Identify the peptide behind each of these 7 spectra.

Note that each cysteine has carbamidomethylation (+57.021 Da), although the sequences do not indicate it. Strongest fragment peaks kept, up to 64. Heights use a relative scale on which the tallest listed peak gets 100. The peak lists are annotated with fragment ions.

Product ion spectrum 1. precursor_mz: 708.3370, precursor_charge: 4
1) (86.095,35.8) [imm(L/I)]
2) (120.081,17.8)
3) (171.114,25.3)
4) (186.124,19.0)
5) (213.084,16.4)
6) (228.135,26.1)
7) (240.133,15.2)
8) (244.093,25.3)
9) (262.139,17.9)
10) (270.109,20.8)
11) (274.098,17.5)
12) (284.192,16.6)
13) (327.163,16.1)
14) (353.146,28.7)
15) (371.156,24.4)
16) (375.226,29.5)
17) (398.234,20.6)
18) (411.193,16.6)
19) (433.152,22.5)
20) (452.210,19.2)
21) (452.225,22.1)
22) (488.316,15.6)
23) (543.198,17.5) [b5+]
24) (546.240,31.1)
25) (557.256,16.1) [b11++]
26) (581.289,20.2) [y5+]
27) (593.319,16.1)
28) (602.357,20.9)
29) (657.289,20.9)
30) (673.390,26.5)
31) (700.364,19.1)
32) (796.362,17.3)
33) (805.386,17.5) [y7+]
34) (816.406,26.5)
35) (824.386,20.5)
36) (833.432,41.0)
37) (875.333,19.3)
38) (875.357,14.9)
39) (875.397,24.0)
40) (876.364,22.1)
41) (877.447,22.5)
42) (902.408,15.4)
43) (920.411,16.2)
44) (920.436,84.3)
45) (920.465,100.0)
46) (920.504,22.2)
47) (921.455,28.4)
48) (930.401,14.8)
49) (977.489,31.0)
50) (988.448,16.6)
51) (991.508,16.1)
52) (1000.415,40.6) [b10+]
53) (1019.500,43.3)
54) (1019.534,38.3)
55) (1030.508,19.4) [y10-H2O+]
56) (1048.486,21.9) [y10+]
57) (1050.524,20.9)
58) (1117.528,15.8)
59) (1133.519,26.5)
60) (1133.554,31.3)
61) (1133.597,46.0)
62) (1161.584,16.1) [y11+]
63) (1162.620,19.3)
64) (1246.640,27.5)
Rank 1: GHSTCLSEGALSPDGTVLATASHDGYVK (confidence 90%)
Mods: only the fixed ones | Chemical formula: C119H188N34O44S | Calculated monoisotopic mass: 2829.3239 Da | Species: Homo sapiens

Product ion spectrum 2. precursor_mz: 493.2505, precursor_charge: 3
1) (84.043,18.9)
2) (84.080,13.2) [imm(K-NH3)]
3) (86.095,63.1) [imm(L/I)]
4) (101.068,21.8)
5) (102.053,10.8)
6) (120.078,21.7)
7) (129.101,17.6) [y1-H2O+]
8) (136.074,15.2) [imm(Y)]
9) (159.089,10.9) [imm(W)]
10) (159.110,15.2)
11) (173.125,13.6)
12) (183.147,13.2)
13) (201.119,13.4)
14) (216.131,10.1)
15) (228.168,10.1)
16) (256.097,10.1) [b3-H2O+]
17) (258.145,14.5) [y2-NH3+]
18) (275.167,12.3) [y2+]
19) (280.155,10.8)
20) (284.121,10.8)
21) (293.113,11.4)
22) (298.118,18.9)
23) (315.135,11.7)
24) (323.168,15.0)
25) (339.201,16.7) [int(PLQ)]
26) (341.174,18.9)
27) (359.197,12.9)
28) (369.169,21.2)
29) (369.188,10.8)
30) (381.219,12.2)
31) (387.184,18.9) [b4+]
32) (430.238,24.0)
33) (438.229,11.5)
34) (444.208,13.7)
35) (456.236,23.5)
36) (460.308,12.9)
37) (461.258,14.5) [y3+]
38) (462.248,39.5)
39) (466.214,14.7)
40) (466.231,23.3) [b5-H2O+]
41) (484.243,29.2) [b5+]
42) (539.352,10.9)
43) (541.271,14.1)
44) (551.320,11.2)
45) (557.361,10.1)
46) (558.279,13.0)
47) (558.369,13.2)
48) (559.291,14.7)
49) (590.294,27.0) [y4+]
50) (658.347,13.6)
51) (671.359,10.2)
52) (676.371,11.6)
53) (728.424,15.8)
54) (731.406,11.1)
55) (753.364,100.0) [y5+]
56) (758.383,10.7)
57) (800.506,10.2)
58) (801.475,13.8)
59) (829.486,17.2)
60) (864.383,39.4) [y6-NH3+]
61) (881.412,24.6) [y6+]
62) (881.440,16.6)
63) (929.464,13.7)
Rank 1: EGSLPLQYEWQK (confidence 99%)
Mods: none | Chemical formula: C68H100N16O21 | Calculated monoisotopic mass: 1476.7249 Da | Species: Homo sapiens

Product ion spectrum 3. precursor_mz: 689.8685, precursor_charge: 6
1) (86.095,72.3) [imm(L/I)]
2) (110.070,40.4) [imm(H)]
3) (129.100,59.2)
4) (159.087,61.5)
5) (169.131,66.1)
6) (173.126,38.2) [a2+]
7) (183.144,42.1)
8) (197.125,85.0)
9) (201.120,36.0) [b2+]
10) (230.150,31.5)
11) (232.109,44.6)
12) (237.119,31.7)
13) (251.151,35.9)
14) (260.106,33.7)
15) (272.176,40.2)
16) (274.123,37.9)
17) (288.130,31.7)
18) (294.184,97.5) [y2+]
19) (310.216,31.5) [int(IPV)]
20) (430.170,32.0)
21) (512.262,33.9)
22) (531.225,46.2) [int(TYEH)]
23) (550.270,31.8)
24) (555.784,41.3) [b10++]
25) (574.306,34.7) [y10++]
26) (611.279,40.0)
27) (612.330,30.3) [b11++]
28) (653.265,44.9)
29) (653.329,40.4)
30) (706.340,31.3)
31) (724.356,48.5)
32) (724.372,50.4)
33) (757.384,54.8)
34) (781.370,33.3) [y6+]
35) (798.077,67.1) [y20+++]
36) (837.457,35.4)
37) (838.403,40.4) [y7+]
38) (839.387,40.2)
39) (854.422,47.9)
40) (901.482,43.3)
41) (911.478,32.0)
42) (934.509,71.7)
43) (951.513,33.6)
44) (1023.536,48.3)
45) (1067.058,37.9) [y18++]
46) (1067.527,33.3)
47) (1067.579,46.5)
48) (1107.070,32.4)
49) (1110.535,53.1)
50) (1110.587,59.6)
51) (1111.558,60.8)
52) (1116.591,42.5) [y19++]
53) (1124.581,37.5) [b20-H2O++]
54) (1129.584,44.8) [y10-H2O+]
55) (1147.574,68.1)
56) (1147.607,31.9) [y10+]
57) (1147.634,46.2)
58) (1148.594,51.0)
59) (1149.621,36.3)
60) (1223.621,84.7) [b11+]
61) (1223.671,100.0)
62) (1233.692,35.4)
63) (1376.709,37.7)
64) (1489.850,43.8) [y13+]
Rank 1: VTWLAETTHALPIPVICVTYEHLITKPVLGKDEDFK (confidence 90%)
Mods: only the fixed ones | Chemical formula: C192H301N45O54S | Calculated monoisotopic mass: 4133.1911 Da | Species: Homo sapiens

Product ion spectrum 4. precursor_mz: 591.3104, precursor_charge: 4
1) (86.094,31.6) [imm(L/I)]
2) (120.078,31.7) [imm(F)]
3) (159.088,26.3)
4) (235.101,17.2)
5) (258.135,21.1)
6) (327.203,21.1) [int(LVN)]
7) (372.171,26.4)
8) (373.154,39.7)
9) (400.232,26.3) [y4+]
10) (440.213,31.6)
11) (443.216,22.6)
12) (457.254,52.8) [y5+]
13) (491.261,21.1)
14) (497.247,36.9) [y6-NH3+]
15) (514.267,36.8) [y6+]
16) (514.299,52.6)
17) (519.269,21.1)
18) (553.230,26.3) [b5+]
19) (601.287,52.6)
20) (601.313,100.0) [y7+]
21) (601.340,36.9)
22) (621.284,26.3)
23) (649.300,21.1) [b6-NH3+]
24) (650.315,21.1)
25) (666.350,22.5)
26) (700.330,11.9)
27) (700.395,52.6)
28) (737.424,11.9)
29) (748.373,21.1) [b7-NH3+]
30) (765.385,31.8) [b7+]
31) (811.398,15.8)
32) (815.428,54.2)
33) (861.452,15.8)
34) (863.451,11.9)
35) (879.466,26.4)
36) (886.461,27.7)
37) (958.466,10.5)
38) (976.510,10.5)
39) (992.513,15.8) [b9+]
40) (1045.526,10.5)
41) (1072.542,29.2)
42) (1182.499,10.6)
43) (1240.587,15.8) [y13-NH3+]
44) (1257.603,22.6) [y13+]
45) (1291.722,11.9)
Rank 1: FSGNFLVNLLGQWADVSGGGPAR (confidence 90%)
Mods: none | Chemical formula: C107H160N30O31 | Calculated monoisotopic mass: 2361.1866 Da | Species: Homo sapiens

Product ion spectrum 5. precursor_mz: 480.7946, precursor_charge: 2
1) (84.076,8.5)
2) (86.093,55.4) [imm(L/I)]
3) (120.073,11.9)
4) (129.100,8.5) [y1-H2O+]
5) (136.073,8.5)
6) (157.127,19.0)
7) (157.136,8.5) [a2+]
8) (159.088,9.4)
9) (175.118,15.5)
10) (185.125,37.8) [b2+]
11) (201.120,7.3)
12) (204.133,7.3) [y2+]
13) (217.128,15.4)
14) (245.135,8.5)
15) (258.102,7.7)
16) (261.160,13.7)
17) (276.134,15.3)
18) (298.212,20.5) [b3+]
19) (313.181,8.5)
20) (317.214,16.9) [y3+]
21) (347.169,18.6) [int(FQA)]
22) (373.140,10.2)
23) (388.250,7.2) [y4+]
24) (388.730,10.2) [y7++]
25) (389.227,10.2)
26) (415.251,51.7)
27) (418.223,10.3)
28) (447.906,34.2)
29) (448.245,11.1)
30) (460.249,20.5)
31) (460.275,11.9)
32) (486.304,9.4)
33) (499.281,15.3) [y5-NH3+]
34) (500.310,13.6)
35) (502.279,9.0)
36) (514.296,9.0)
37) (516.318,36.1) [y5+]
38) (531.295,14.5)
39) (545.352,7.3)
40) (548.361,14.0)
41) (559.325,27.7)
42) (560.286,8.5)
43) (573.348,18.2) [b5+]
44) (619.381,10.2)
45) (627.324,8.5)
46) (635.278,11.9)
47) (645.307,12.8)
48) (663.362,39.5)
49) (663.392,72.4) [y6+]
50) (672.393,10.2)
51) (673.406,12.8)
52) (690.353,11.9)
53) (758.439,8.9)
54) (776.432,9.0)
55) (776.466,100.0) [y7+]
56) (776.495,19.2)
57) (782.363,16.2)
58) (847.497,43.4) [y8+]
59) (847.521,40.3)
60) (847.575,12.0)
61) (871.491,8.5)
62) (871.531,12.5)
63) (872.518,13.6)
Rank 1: LALFQAIGK (confidence 99%)
Mods: none | Chemical formula: C46H77N11O11 | Calculated monoisotopic mass: 959.5804 Da | Species: Homo sapiens

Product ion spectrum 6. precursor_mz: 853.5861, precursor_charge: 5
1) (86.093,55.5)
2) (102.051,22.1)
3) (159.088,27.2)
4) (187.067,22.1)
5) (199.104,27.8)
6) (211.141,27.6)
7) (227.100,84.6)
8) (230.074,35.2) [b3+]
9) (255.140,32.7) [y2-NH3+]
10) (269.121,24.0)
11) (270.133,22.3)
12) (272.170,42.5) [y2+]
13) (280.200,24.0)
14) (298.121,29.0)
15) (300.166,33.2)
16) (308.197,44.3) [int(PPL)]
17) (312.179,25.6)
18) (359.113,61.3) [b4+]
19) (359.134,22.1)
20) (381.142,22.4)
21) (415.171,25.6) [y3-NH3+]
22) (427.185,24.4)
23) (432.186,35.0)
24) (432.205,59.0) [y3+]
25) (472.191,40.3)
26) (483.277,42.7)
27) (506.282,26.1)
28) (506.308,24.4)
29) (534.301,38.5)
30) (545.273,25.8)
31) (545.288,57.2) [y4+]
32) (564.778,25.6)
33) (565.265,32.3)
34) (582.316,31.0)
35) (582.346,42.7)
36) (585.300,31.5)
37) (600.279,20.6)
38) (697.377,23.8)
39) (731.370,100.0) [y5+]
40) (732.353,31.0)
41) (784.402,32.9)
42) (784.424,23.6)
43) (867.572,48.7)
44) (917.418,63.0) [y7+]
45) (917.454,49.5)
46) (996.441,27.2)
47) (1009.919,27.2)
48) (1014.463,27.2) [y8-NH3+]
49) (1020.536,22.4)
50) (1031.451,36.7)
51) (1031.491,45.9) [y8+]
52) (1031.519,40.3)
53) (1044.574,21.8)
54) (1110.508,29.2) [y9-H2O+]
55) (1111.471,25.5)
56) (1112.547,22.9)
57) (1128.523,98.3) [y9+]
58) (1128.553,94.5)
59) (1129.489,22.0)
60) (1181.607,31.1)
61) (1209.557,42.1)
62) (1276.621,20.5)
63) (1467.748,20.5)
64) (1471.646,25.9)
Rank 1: DGGELLCCDTCPSSYHIHCLNPPLPEIPNGEWLCPR (confidence 90%)
Mods: only the fixed ones | Chemical formula: C182H275N51O58S5 | Calculated monoisotopic mass: 4262.8741 Da | Species: Homo sapiens

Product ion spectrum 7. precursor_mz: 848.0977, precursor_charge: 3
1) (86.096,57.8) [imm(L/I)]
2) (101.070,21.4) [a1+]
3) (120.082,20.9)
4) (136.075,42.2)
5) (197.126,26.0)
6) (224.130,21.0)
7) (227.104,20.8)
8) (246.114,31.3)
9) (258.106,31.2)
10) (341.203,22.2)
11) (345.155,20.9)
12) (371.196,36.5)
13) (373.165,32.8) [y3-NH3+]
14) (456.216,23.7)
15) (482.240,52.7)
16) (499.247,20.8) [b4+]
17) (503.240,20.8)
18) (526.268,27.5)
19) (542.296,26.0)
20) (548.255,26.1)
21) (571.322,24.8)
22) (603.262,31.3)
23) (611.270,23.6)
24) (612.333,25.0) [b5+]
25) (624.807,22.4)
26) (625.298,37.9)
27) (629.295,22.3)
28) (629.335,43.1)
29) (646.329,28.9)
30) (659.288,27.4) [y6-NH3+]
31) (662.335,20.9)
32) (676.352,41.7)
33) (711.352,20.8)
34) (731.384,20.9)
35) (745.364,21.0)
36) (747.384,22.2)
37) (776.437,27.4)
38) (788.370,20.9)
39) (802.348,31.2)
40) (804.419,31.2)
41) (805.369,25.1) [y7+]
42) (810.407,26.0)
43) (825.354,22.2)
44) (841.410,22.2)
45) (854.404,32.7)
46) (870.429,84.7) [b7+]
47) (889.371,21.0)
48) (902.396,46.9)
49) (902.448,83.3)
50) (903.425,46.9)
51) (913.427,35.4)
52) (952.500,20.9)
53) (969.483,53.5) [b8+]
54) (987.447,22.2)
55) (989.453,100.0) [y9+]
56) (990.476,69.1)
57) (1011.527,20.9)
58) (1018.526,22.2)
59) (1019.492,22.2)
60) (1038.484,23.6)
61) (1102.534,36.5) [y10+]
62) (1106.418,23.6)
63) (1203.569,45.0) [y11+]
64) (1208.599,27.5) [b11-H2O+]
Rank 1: QIQELEEVLSGLTLSPEQGTNEK (confidence 90%)
Mods: none | Chemical formula: C108H180N28O42 | Calculated monoisotopic mass: 2541.2810 Da | Species: Homo sapiens

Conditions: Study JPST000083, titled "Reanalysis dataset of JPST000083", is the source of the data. Species sampled: Homo sapiens. Proteins were cut into peptides with trypsin. For these measurements the instrument was TripleTOF 5600.